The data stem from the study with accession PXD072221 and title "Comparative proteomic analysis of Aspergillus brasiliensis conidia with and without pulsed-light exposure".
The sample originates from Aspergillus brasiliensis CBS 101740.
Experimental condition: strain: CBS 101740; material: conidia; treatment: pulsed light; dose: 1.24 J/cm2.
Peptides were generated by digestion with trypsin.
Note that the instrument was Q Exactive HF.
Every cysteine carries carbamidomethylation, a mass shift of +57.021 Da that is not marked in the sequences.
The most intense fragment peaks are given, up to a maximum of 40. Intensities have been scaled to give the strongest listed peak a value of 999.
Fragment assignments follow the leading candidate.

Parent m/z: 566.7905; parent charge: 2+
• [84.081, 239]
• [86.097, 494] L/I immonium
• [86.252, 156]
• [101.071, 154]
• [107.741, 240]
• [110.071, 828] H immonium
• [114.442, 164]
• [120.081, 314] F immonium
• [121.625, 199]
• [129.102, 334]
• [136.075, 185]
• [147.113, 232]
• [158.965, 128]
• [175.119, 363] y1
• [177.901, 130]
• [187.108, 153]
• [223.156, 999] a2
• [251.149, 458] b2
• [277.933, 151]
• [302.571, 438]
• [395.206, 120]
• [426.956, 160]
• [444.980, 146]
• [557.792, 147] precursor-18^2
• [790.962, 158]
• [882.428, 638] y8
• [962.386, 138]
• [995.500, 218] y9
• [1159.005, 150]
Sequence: HITIFSDSGR (prob. 90%)
Formula: C49H77N15O16 | Calculated mass: 1131.5673 Da | Bonds covered: 3 of 9 | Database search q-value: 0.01 | Protein: Proteasome subunit alpha type (ASPBRDRAFT_51778, A0A1L9UWU6) | Position in protein: 9-18 | Taxon: Aspergillus brasiliensis | Stretches of unproven order: T3-G9